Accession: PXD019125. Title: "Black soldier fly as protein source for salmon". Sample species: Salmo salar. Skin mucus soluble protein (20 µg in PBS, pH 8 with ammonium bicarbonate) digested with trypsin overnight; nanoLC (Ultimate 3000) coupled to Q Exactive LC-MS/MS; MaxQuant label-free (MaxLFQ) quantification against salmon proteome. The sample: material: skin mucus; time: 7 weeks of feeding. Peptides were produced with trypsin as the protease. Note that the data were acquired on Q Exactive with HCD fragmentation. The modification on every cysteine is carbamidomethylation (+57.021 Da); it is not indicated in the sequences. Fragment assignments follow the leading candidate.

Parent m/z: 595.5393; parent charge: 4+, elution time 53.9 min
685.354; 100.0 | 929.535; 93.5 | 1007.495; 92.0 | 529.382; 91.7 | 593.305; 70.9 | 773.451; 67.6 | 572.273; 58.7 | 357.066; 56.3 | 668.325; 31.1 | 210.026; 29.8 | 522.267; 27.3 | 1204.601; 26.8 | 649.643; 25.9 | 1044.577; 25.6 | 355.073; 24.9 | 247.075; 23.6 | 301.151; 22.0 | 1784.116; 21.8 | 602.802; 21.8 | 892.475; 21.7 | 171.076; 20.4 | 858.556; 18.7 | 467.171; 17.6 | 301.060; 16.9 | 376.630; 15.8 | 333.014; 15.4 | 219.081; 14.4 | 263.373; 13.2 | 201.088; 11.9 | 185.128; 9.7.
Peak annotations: int(AL) at 185.128, int(EA) at 201.088, int(DM-CO) at 219.081, int(DM) at 247.075, b3+ at 301.151, y4+ at 529.382, b6+ at 572.273, y10++ at 602.802, y11++ at 668.325, b7+ at 685.354, y6+ at 773.451, y8+ at 929.535, y9+ at 1044.577, y10+ at 1204.601
Interpretation: DGKEAALIDMMCDGVEDLRLK
Probability: 90%
Other contenders: nothing close
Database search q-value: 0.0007
Residues the ladder does not order: D1-K3, E4-A6, I8-M10, G14-V15, E16-D17, L18-K21